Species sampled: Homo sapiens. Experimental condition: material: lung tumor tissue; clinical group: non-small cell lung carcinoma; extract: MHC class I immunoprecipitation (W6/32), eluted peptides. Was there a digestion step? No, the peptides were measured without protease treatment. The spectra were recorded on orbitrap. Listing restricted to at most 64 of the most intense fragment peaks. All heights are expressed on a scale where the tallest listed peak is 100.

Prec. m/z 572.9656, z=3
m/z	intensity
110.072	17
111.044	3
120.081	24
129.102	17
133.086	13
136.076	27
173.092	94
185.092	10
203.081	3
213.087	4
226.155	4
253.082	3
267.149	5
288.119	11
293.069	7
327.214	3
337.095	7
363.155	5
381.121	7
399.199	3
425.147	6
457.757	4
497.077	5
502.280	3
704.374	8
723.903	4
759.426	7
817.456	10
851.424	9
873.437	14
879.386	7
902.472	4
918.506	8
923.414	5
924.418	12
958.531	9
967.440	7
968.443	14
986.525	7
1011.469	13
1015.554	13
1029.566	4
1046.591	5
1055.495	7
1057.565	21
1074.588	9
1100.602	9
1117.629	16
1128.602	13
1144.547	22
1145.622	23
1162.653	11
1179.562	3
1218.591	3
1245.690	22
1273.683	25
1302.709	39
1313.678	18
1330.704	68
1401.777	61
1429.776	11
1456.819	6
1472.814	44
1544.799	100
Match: LGRFERMLAAQGVDPG
Chance of being right: 0.99
Calculated monoisotopic mass: 1715.8777 Da; Precursor error: -1.6 ppm; Source protein: Thymidine phosphorylase (TYMP, P19971); Location: 340-355; Neutral mass: 1715.875 Da
Labelled peaks:
* 120.081 = immonium F
* 173.092 = y2
* 185.092 = internal DP-CO
* 213.087 = internal DP
* 288.119 = y3
* 327.214 = b3
* 502.280 = b8^2
* 759.426 = b6
* 873.437 = b7-NH3
* 986.525 = b8-NH3
* 1046.591 = a9
* 1057.565 = b9-NH3
* 1074.588 = b9
* 1117.629 = a10
* 1128.602 = b10-NH3
* 1145.622 = b10
* 1245.690 = a11
* 1273.683 = b11
* 1302.709 = a12
* 1313.678 = b12-NH3
* 1330.704 = b12
* 1401.777 = a13
* 1429.776 = b13
* 1544.799 = b14
Likely also present: KPTIWTERL/2 at m/z 572.33, with b2 226.155, y5 704.374, y6 817.456, y7 918.506, y8 1015.554